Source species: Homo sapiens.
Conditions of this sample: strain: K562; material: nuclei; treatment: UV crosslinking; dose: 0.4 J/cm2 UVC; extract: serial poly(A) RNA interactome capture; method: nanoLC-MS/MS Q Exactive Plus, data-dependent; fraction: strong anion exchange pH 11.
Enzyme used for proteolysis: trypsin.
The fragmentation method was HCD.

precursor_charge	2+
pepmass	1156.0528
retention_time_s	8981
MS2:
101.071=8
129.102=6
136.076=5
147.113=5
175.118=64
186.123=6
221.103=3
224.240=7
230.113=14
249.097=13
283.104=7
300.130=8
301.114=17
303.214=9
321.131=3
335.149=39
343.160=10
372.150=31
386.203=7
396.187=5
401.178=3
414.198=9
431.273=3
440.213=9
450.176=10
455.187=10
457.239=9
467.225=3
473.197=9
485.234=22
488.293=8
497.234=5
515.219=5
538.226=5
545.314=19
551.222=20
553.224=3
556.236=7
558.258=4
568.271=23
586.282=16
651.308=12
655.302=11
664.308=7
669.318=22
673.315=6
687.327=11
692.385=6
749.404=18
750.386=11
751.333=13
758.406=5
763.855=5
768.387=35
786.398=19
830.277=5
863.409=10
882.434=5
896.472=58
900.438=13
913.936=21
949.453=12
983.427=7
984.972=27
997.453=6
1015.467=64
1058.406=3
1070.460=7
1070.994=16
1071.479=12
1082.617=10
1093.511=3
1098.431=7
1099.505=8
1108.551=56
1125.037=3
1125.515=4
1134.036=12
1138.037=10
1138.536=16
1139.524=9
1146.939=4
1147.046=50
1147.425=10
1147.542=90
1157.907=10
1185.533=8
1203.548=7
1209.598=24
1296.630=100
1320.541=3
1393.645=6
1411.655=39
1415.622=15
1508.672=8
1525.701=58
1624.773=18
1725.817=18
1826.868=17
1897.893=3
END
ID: IGGDAATTVNN[+0.9840]STPDFGFGGQKR
ID confidence: confident, 99%
Theoretical neutral mass: 2310.0877 Da
Precursor error: +1.5 ppm
Intensity explained: 72%
Protein match: Far upstream element-binding protein 2 (KHSRP, Q92945)
Position in protein: 88-110
Neutral mass: 2310.091 Da
Residues whose order the peaks leave open: G3-D4, P14-D15
Fragment ions: 175.118 -> y1, 303.214 -> y2, 431.273 -> y3, 488.293 -> y4, 545.314 -> y5, 692.385 -> y6, 749.404 -> y7, 896.472 -> y8, 1108.551 -> y10, 1209.598 -> y11, 1296.630 -> y12, 1411.655 -> y13, 1525.701 -> y14, 1624.773 -> y15, 1725.817 -> y16, 863.409 -> y16²⁺, 1826.868 -> y17, 913.936 -> y17²⁺, 1897.893 -> y18, 949.453 -> y18²⁺, 984.972 -> y19²⁺, 1070.994 -> y21²⁺, 1099.505 -> y22²⁺, 343.160 -> b4, 414.198 -> b5, 485.234 -> b6, 586.282 -> b7, 687.327 -> b8, 786.398 -> b9, 900.438 -> b10, 1015.467 -> b11, 1203.548 -> b13, 1415.622 -> b15, 1393.645 -> y13-H2O, 1508.672 -> y14-NH3, 396.187 -> b5-H2O, 467.225 -> b6-H2O, 568.271 -> b7-H2O, 669.318 -> b8-H2O, 768.387 -> b9-H2O, 882.434 -> b10-H2O, 997.453 -> b11-H2O, 1185.533 -> b13-H2O, 386.203 -> a5, 457.239 -> a6, 758.406 -> a9, 1147.046 -> precursor-H2O²⁺, 1147.542 -> precursor-NH3²⁺, 301.114 -> internal GGDA, 101.071 -> imm. Q